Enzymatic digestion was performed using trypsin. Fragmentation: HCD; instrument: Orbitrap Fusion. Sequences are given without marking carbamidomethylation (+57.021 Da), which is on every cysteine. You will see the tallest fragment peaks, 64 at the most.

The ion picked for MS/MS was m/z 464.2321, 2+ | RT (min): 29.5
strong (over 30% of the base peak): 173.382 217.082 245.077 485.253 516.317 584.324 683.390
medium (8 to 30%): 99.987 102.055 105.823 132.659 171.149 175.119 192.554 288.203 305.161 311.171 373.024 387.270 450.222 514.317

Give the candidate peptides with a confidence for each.
DEVVYFR
Probability correct: 98%
Alternative assignments: none

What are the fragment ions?
y1: 175.119
y3: 485.253
y4: 584.324
y5: 683.390
b2: 245.077
y2-NH3: 305.161
a2: 217.082
imm. E: 102.055

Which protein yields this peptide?
Bifunctional protein PaaZ (paaZ1, A0A0D8FY10), residues 140 to 146.

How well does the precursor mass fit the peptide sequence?
That is an error of -0.1 ppm, since the calculated m/z is 464.2322.